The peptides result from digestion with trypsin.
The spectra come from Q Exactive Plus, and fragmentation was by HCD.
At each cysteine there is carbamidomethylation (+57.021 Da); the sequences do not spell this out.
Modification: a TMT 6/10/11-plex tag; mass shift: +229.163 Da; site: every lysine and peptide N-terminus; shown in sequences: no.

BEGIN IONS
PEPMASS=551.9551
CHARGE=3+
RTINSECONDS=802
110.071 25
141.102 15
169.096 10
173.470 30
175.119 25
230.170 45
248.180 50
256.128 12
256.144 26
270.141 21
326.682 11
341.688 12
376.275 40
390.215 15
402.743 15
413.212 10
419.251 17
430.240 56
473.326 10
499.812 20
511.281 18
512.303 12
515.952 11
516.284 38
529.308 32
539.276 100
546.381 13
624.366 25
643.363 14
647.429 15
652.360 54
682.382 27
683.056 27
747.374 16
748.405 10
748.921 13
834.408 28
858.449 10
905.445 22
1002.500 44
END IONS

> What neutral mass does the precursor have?
That works out to 1652.843 Da: (m/z − 1.00728) × 3.

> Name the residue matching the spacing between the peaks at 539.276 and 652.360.
The match is leucine or isoleucine (L/I): gap 113.084, residue mass 113.084.

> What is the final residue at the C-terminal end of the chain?
Residue: arginine (R).

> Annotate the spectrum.
175.119 -> y1, 430.240 -> y4, 529.308 -> y5, 747.374 -> y6, 834.408 -> y7, 905.445 -> y8, 1002.500 -> y9, 539.276 -> b3, 270.141 -> b3^2, 652.360 -> b4, 326.682 -> b4^2, 413.212 -> y4-NH3, 511.281 -> a3, 624.366 -> a4, 141.102 -> int. PA-CO, 169.096 -> int. PA, 256.128 -> int. PAS, 110.071 -> H immonium, 230.170 -> intact tag

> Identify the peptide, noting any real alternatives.
DGHLPASW[Dioxidation]VPTGR
Confidence: 90%

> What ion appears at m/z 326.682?
Ion: b4^2. m/z: 326.682. Corresponds to the first 4 residues (DGHL), charge 2+.